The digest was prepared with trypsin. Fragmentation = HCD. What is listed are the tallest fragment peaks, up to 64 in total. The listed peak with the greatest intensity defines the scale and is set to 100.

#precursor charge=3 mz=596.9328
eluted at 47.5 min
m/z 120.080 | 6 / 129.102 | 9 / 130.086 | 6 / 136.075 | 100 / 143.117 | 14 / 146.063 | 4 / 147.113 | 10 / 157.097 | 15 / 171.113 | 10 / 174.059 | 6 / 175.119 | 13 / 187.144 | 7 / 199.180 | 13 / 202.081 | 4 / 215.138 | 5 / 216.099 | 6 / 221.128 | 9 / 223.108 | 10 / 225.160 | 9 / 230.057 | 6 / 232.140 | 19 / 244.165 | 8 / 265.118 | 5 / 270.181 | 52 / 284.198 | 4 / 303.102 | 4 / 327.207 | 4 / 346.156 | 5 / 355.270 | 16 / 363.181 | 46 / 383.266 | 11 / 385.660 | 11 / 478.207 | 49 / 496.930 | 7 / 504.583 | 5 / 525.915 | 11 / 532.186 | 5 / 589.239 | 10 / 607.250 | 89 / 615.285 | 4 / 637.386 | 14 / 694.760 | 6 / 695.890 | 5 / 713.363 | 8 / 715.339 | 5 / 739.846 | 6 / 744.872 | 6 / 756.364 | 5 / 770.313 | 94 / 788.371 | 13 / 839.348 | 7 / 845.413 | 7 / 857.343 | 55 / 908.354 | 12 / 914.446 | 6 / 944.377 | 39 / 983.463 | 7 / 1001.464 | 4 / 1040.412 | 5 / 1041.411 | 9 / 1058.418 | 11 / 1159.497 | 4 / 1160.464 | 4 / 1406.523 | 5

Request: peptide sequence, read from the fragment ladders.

Given a precursor m/z of 596.9328 and a charge of 3+, the neutral mass equals 1787.777 Da.

Beginning at water plus a proton (19.018), read the y ions from the C-terminus:
y1 175.119: +156.101 = R
y2 232.140: +57.021 = G
y3 363.181: +131.041 = M
y4 478.207: +115.026 = D
y5 607.250: +129.043 = E
y6 770.313: +163.063 = Y
y7 857.343: +87.030 = S
y8 944.377: +87.034 = S
y9 1058.418: +114.041 = N
y ion 1406.523: +348.105 = a gap, not read here
Last y ion to whole peptide (MH+): 382.26 = a gap, not read here

The b ions, taken from the N-terminus, build up from a proton (1.007):
b ion 157.097: +156.090 = a gap consistent with R, or G + V
b ion 270.181: +113.084 = L/I
b ion 383.266: +113.085 = L/I
b ion 845.413: +462.147 = a gap, not read here

Reading, N- to C-terminus: [gap 156.090]LL[gap 348.105]NSSYEDMGR (unresolved stretches are given as masses). Mass does not tell L from I, so L stands for either.

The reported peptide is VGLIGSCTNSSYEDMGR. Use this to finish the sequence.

Gap 156.090 -> VG (156.090)
Gap 348.105 -> GSCT (348.110)
Whole peptide: calculated 1787.782 Da, measured 1787.777.

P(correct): 99%
Fragment assignments: immonium Y 136.075, y(6) 770.313, y(5) 607.250, y(7) 857.343, b(3) 270.181, y(4) 478.207, y(3) 363.181, y(8) 944.377, y(2) 232.140, a(4) 355.270, b(2) 157.097, internal GL-28 143.117, y(1) 175.119, b(4) 383.266, y(6)^2+ 385.660, y(9) 1058.418, internal GL 171.113, y(5)-18 589.239, a(2) 129.102, b(8)-18 713.363, b(9) 845.413, y(13)-18^2+ 694.760, b(10)-18 914.446, internal TN 216.099, y(13) 1406.523, y(3)-17 346.156, y(9)-18 1040.412, internal NS 202.081, internal GLI 284.198, b(11)-18 1001.464